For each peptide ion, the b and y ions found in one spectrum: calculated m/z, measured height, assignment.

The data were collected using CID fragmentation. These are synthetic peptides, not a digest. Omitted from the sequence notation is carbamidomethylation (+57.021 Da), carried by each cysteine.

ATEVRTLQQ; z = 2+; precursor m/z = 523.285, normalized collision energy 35
147.076 -> 9 y1+
173.092 -> 60 b2+
275.135 -> 214 y2+
302.135 -> 74 b3+
323.188 -> 1 y5++
386.222 -> 9 b7++
388.219 -> 40 y3+
401.203 -> 103 b4+
437.243 -> 223 y7++
450.251 -> 137 b8++
487.767 -> 71 y8++
489.267 -> 149 y4+
557.304 -> 200 b5+
645.368 -> 326 y5+
658.352 -> 68 b6+
744.436 -> 216 y6+
771.436 -> 641 b7+
873.479 -> 232 y7+
899.495 -> 999 b8+

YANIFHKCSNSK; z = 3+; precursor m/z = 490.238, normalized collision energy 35
147.113 -> 4 y1+
218.114 -> 2 y4++
234.145 -> 4 y2+
235.108 -> 81 b2+
298.129 -> 5 y5++
348.188 -> 2 y3+
349.151 -> 30 b3+
362.176 -> 39 y6++
373.685 -> 2 b6++
430.706 -> 26 y7++
435.220 -> 15 y4+
437.732 -> 21 b7++
462.235 -> 28 b4+
504.240 -> 131 y8++
517.747 -> 4 b8++
560.782 -> 110 y9++
561.263 -> 110 b9++
595.250 -> 29 y5+
609.303 -> 99 b5+
617.803 -> 999 y10++
618.285 -> 999 b10++
653.322 -> 481 y11++
661.801 -> 19 b11++
723.345 -> 20 y6+
746.362 -> 15 b6+
860.404 -> 9 y7+
874.457 -> 1 b7+
1007.473 -> 6 y8+
1120.557 -> 1 y9+

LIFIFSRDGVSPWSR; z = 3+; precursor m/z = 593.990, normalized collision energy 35
175.119 -> 5 y1+
224.619 -> 2 y3++
227.175 -> 70 b2+
262.151 -> 9 y2+
273.145 -> 36 y4++
316.661 -> 55 y5++
366.195 -> 7 y6++
374.244 -> 50 b3+
394.706 -> 5 y7++
439.268 -> 15 b7++
448.230 -> 36 y3+
452.220 -> 7 y8++
487.328 -> 80 b4+
496.782 -> 24 b8++
525.293 -> 33 b9++
530.270 -> 48 y9++
545.283 -> 132 y4+
573.786 -> 82 y10++
574.827 -> 198 b10++
618.343 -> 89 b11++
632.315 -> 188 y5+
634.396 -> 24 b5+
647.320 -> 226 y11++
703.862 -> 158 y12++
721.428 -> 10 b6+
731.383 -> 27 y6+
777.397 -> 999 y13++
788.405 -> 21 y7+
803.425 -> 14 b14++
833.939 -> 29 y14++
877.529 -> 7 b7+
903.432 -> 14 y8+
992.556 -> 4 b8+
1049.578 -> 22 b9+
1059.533 -> 4 y9+
1146.565 -> 1 y10+
1148.646 -> 33 b10+
1235.678 -> 10 b11+

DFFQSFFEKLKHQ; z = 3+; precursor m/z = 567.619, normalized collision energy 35
206.619 -> 1 y3++
263.103 -> 121 b2+
263.161 -> 121 y4++
284.135 -> 32 y2+
327.208 -> 7 y5++
410.171 -> 34 b3+
412.230 -> 10 y3+
465.264 -> 34 y7++
525.314 -> 21 y4+
538.230 -> 6 b4+
538.798 -> 63 y8++
582.314 -> 172 y9++
588.772 -> 1 b9++
625.262 -> 6 b5+
646.343 -> 253 y10++
653.409 -> 7 y5+
709.361 -> 3 b11++
719.878 -> 999 y11++
772.330 -> 3 b6+
777.891 -> 72 b12++
782.452 -> 4 y6+
793.412 -> 8 y12++
919.398 -> 1 b7+
929.520 -> 4 y7+
1048.441 -> 3 b8+
1076.589 -> 1 y8+
1163.621 -> 3 y9+
1176.536 -> 1 b9+
1289.620 -> 3 b10+
1291.679 -> 1 y10+
1417.715 -> 2 b11+

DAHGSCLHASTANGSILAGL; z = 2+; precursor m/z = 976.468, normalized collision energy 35
324.130 -> 9 b3+
373.245 -> 42 y4+
381.152 -> 7 b4+
468.184 -> 15 b5+
486.329 -> 20 y5+
518.717 -> 5 b10++
569.241 -> 15 b11++
573.361 -> 8 y6+
606.323 -> 6 y13++
628.214 -> 21 b6+
630.382 -> 20 y7+
661.781 -> 24 b13++
690.292 -> 41 b14++
733.807 -> 112 b15++
741.298 -> 50 b7+
742.880 -> 15 y15++
744.425 -> 49 y8+
786.396 -> 18 y16++
790.350 -> 368 b16++
814.907 -> 40 y17++
815.462 -> 51 y9+
846.892 -> 760 b17++
878.357 -> 110 b8+
882.410 -> 999 b18++
883.436 -> 193 y18++
910.921 -> 267 b19++
916.510 -> 54 y10+
918.955 -> 102 y19++
949.394 -> 140 b9+
1003.542 -> 19 y11+
1036.427 -> 41 b10+
1137.474 -> 38 b11+
1208.511 -> 52 b12+
1211.638 -> 42 y13+
1322.554 -> 53 b13+
1324.722 -> 36 y14+
1466.608 -> 40 b15+
1484.753 -> 20 y15+
1571.785 -> 25 y16+
1579.692 -> 59 b16+
1628.806 -> 35 y17+
1692.776 -> 3 b17+
1765.865 -> 3 y18+

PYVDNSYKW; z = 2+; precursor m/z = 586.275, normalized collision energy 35
205.097 -> 236 y1+
261.123 -> 512 b2+
292.147 -> 73 y4++
333.192 -> 185 y2+
349.169 -> 9 y5++
360.192 -> 170 b3+
456.217 -> 11 y7++
475.219 -> 510 b4+
484.230 -> 90 b8++
496.255 -> 70 y3+
537.748 -> 55 y8++
589.262 -> 7 b5+
676.294 -> 53 b6+
697.330 -> 406 y5+
812.357 -> 520 y6+
839.357 -> 254 b7+
911.426 -> 999 y7+
967.452 -> 619 b8+
1074.489 -> 213 y8+

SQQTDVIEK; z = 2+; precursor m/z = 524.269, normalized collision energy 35
147.113 -> 1 y1+
216.098 -> 317 b2+
276.155 -> 48 y2+
302.171 -> 1 y5++
344.156 -> 81 b3+
389.239 -> 84 y3+
416.724 -> 42 y7++
445.204 -> 42 b4+
480.753 -> 21 y8++
488.308 -> 76 y4+
560.231 -> 29 b5+
603.335 -> 87 y5+
659.299 -> 43 b6+
704.383 -> 356 y6+
772.384 -> 47 b7+
832.441 -> 999 y7+
901.426 -> 58 b8+

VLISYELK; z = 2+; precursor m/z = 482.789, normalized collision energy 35
147.113 -> 2 y1+
213.160 -> 301 b2+
260.197 -> 21 y2+
326.244 -> 60 b3+
376.713 -> 42 y6++
389.239 -> 8 y3+
413.276 -> 19 b4+
433.255 -> 7 y7++
552.303 -> 48 y4+
576.339 -> 2 b5+
639.335 -> 272 y5+
705.382 -> 15 b6+
752.419 -> 999 y6+
818.466 -> 9 b7+
865.503 -> 41 y7+

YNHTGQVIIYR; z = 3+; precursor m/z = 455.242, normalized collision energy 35
175.119 -> 187 y1+
226.137 -> 77 y3++
258.614 -> 4 b4++
278.114 -> 31 b2+
282.679 -> 394 y4++
287.124 -> 17 b5++
332.213 -> 144 y5++
338.182 -> 428 y2+
351.154 -> 139 b6++
396.242 -> 12 y6++
400.688 -> 636 b7++
415.172 -> 46 b3+
424.753 -> 32 y7++
451.266 -> 579 y3+
513.772 -> 146 b9++
516.220 -> 17 b4+
543.806 -> 65 y9++
564.350 -> 999 y4+
573.242 -> 39 b5+
595.304 -> 17 b10++
600.828 -> 60 y10++
663.419 -> 210 y5+
701.300 -> 268 b6+
791.477 -> 2 y6+
800.369 -> 441 b7+
913.453 -> 69 b8+
1026.537 -> 2 b9+

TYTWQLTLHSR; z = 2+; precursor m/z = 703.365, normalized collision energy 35
262.151 -> 171 y2+
265.118 -> 77 b2+
307.174 -> 6 y5++
366.166 -> 95 b3+
399.210 -> 344 y3+
427.746 -> 29 y7++
512.294 -> 448 y4+
520.785 -> 242 y8++
552.245 -> 41 b4+
571.309 -> 999 y9++
613.342 -> 706 y5+
616.309 -> 46 b10++
652.841 -> 188 y10++
680.304 -> 128 b5+
726.426 -> 782 y6+
793.388 -> 80 b6+
854.484 -> 694 y7+
894.436 -> 46 b7+
1007.520 -> 39 b8+
1040.564 -> 444 y8+
1141.611 -> 358 y9+
1144.579 -> 230 b9+
1231.611 -> 78 b10+

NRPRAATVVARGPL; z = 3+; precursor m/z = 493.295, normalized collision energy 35
184.606 -> 8 b3++
229.155 -> 99 y2+
257.161 -> 7 y5++
262.656 -> 169 b4++
271.151 -> 93 b2+
286.176 -> 63 y3+
298.175 -> 47 b5++
306.695 -> 47 y6++
333.693 -> 35 b6++
356.229 -> 20 y7++
368.204 -> 30 b3+
384.217 -> 76 b7++
433.751 -> 73 b8++
442.272 -> 69 y9++
442.277 -> 69 y4+
477.790 -> 45 y10++
483.286 -> 211 b9++
513.314 -> 381 y5+
518.804 -> 127 b10++
524.305 -> 12 b4+
555.841 -> 23 y11++
595.342 -> 121 b5+
596.855 -> 94 b11++
604.367 -> 999 y12++
612.383 -> 619 y6+
666.379 -> 25 b6+
673.892 -> 105 b13++
682.418 -> 73 y13++
711.451 -> 207 y7+
767.427 -> 4 b7+
812.499 -> 90 y8+
866.495 -> 5 b8+
883.536 -> 37 y9+
954.573 -> 59 y10+
965.564 -> 2 b9+
1036.601 -> 5 b10+
1192.702 -> 1 b11+

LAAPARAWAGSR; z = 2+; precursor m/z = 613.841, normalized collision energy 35
175.119 -> 158 y1+
185.128 -> 271 b2+
256.166 -> 161 b3+
262.151 -> 115 y2+
319.172 -> 195 y3+
324.167 -> 81 y6++
326.200 -> 143 b7++
353.218 -> 41 b4+
390.210 -> 525 y4+
402.217 -> 88 y7++
419.240 -> 31 b8++
424.255 -> 105 b5+
437.736 -> 45 y8++
483.269 -> 125 b10++
486.262 -> 981 y9++
521.781 -> 569 y10++
557.299 -> 348 y11++
576.289 -> 569 y5+
580.357 -> 543 b6+
647.326 -> 999 y6+
651.394 -> 130 b7+
803.427 -> 106 y7+
837.473 -> 301 b8+
874.464 -> 34 y8+
908.510 -> 424 b9+
965.532 -> 269 b10+
971.517 -> 111 y9+
1042.554 -> 32 y10+
1052.564 -> 739 b11+
1113.591 -> 16 y11+